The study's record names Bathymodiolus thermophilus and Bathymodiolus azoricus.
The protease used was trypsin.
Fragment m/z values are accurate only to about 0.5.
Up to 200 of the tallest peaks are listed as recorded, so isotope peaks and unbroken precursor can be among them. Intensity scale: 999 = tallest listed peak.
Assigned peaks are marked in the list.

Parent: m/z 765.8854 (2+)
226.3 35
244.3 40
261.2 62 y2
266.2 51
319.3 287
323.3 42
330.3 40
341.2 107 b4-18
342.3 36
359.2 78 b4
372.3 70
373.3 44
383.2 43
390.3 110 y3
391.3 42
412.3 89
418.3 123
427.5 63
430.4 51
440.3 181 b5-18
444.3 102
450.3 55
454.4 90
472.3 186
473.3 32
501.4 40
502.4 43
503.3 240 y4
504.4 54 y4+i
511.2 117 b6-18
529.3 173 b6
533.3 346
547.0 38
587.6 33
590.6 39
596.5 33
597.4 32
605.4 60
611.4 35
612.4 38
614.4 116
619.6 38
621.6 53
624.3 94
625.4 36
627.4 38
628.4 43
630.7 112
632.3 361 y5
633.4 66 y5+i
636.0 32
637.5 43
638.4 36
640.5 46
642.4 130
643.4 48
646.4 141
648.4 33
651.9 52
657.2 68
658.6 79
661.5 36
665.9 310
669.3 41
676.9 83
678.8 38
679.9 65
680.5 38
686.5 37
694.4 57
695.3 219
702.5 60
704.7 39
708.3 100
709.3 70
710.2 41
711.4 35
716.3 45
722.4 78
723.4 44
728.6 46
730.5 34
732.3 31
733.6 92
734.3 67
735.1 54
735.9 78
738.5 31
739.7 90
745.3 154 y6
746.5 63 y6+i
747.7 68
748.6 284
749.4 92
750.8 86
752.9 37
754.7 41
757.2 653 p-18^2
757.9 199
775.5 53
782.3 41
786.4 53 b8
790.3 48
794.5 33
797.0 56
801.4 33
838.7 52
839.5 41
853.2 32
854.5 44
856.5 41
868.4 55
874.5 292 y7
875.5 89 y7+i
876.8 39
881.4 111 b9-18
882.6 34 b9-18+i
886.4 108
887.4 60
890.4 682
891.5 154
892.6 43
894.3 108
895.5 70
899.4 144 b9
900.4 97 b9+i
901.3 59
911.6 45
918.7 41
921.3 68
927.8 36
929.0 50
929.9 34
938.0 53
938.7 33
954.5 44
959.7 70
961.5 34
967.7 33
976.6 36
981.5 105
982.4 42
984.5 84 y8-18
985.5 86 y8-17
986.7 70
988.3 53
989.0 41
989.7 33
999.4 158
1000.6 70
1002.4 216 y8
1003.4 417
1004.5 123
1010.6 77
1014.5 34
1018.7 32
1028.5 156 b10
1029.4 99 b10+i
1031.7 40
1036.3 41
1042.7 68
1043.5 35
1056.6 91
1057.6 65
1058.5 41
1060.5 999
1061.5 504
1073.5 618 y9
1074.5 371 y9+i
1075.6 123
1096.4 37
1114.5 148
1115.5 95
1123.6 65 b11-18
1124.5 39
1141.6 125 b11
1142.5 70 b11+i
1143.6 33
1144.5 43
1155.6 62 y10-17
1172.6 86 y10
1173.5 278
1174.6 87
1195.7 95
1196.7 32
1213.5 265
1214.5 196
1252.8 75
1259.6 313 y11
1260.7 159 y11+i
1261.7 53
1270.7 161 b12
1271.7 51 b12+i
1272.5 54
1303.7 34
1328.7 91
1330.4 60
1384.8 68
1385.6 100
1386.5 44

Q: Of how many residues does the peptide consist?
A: A total of 14 residues.

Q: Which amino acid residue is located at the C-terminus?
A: Lysine, K.

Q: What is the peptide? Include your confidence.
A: DGVSVAQEIELENK
Match confidence: near certain